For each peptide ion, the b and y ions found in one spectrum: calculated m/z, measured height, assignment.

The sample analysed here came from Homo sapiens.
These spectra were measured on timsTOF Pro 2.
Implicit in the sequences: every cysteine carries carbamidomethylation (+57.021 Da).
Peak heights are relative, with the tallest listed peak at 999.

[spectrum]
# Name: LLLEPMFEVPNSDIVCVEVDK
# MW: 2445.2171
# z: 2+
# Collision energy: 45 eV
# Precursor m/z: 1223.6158
m/z;rel_int;Annotation
469.302;999;b4
262.140;919;y2
749.350;772;y6
844.464;749;b7
361.208;738;y3
340.259;693;b3
697.395;624;b6
973.506;613;b8
1374.657;579;y12
1072.575;545;b9
589.319;522;y5
1277.604;500;y11
1697.882;500;b15
490.251;465;y4
1598.813;397;b14
848.418;227;y7

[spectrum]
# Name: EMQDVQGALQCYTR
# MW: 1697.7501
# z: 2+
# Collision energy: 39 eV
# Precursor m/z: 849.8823
m/z;rel_int;Annotation
968.462;999;y8
276.167;571;y2
439.230;571;y3
1096.520;552;y9
727.319;527;y5
389.149;434;b3
504.176;416;b4
599.261;410;y4
840.403;397;y6
1310.616;304;y11
788.324;261;b7
911.440;248;y7
603.244;174;b5
1195.589;161;y10

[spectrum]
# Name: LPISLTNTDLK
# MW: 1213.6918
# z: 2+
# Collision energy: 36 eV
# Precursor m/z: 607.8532
m/z;rel_int;Annotation
891.478;999;y8
375.224;720;y3
524.344;674;b5
691.362;643;y6
1004.562;643;y9
804.446;573;y7
411.260;488;b4
590.314;441;y5
476.271;418;y4
955.509;372;b9
1101.615;372;y10
260.197;341;y2

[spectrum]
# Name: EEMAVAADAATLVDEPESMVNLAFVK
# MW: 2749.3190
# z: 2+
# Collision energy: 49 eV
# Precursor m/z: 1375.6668
m/z;rel_int;Annotation
631.276;999;b6
393.250;805;y3
464.287;747;y4
1272.614;495;b13
1478.720;495;y13
691.414;456;y6
702.313;437;b7
1173.546;427;b12
888.377;398;b9
1060.462;398;b11
1516.684;359;b15
1234.650;310;y11
560.238;242;b5
959.414;223;b10
1008.555;87;y9

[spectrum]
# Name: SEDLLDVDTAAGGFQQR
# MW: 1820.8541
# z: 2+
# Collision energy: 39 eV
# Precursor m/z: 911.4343
m/z;rel_int;Annotation
692.347;999;y6
332.109;819;b3
935.469;713;y9
558.277;633;b5
763.385;573;y7
431.236;559;y3
673.304;486;b6
988.447;473;b9
1130.521;446;b11
578.305;433;y4
445.193;366;b4
635.326;320;y5
834.422;320;y8
1377.676;293;y13
1149.565;253;y11
772.372;246;b7
1264.592;153;y12
1059.484;146;b10
887.399;140;b8
1050.496;140;y10

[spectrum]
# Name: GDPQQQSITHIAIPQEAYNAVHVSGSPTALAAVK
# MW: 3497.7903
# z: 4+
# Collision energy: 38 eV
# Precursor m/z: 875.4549
m/z;rel_int;Annotation
704.401;999;y15++
695.360;855;b13++
526.226;770;b5
638.818;728;b12++
317.218;660;y3
878.473;660;y18++
654.284;643;b6
429.258;626;y9++
842.954;525;y17++
942.994;474;y19++
619.349;449;y13++
1001.563;432;y11
770.477;423;y8
1276.628;406;b12
501.340;390;y5
761.423;372;y16++
955.448;372;b9
1272.682;372;y25++
1147.611;364;y23++
807.915;356;b15++
668.883;347;y14++
1100.631;279;y12
1055.550;254;y21++
398.167;203;b4
857.509;93;y9
1389.712;76;b13

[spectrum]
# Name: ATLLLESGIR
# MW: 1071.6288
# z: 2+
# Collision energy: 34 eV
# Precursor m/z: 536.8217
m/z;rel_int;Annotation
787.467;999;y7
674.383;787;y6
345.224;666;y3
286.176;583;b3
900.551;492;y8
432.257;484;y4
561.299;469;y5
1001.599;469;y9

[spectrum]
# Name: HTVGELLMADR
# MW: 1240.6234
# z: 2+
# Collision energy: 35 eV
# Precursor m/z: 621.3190
m/z;rel_int;Annotation
718.392;999;y6
1003.524;670;y9
290.146;659;y2
904.456;637;y8
1104.572;527;y10
750.414;274;b7

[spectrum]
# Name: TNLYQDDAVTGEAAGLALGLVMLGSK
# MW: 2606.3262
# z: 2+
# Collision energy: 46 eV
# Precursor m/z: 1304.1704
m/z;rel_int;Annotation
1158.692;999;y12
1619.755;999;b16
735.331;768;b6
1020.463;599;b9
634.359;569;y6
921.395;430;b8
804.465;400;y8
1690.792;400;b17
535.291;323;y5

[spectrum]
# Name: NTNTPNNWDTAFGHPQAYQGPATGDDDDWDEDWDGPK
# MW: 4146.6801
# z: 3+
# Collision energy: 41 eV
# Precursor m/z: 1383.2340
m/z;rel_int;Annotation
1386.558;999;y25++
1107.983;806;b20++
642.284;730;b6
301.187;655;y3
717.320;483;y6
1229.518;440;b11

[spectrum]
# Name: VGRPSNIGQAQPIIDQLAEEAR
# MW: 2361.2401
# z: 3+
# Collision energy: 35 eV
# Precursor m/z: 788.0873
m/z;rel_int;Annotation
554.797;999;b11++
455.249;735;b9++
688.362;619;y6
781.432;608;b8
627.838;602;y11++
894.492;565;b17++
490.767;507;b10++
837.950;507;b16++
611.326;502;b6
603.323;476;b12++
313.198;402;b3
391.219;402;b8++
691.867;391;y12++
931.448;360;y8
659.865;344;b13++
575.278;338;y5
1108.586;333;b11
816.421;317;y7
980.527;254;b10
1157.616;196;y10
1318.723;185;b13
716.407;174;b14++
909.490;174;b9
1044.532;174;y9
362.709;159;b7++
1254.669;153;y11
724.410;143;b7
1382.727;58;y12

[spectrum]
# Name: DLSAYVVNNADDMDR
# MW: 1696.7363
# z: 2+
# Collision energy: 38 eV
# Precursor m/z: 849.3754
m/z;rel_int;Annotation
950.363;999;y8
836.320;987;y7
421.186;880;y3
290.146;868;y2
722.277;856;y6
649.319;749;b6
550.251;701;b5
1382.600;678;y12
1047.510;630;b10
316.150;559;b3
1049.432;559;y9
651.240;547;y5
387.187;523;b4
1311.563;488;y11
976.473;476;b9
1469.633;380;y13
1148.500;309;y10
862.430;226;b8
229.118;107;b2

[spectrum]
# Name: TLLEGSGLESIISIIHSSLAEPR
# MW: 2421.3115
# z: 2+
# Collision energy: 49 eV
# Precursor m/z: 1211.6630
m/z;rel_int;Annotation
1213.667;999;b12
759.400;605;y7
987.499;538;b10
1209.659;469;y11
272.172;447;y2
457.266;340;b4
672.367;333;y6
601.319;295;b6
1009.543;280;y9
900.467;166;b9
771.425;83;b8
896.458;68;y8